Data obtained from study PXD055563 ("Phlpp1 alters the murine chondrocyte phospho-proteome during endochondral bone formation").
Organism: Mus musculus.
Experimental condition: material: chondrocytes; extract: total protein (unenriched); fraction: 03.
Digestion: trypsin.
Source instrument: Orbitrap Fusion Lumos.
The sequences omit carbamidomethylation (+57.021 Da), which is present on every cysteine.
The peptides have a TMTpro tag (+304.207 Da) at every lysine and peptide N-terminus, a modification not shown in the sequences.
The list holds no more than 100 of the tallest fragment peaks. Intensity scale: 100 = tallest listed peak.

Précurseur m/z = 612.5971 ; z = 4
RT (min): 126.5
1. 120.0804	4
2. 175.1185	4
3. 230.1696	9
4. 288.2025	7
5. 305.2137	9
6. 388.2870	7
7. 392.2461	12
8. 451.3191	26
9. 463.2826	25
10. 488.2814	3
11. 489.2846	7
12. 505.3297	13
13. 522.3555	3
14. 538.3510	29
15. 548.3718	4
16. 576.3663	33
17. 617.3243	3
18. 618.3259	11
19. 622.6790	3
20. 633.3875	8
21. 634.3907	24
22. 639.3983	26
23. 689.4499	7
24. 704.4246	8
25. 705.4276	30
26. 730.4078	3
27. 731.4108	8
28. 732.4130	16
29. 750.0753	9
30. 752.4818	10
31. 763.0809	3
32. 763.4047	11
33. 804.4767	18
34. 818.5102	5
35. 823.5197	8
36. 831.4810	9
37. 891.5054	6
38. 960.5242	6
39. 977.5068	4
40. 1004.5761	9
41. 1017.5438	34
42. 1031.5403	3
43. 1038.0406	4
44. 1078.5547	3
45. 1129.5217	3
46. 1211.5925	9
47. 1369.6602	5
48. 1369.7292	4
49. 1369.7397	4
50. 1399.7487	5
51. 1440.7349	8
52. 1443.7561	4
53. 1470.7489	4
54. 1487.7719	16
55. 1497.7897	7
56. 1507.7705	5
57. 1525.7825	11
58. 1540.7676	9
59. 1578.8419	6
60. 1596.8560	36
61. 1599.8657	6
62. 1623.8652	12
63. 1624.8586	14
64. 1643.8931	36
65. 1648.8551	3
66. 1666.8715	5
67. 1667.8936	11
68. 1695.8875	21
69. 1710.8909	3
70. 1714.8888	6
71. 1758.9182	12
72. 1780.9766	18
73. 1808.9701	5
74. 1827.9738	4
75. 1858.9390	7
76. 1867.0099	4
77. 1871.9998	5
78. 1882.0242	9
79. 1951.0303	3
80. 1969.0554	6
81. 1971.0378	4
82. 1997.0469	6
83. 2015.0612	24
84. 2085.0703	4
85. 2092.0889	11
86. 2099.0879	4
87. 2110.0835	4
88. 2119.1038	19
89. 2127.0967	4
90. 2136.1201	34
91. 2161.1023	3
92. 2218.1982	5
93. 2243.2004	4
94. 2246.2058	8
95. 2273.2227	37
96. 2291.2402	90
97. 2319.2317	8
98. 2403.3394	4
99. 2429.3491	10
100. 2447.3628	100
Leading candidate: unassigned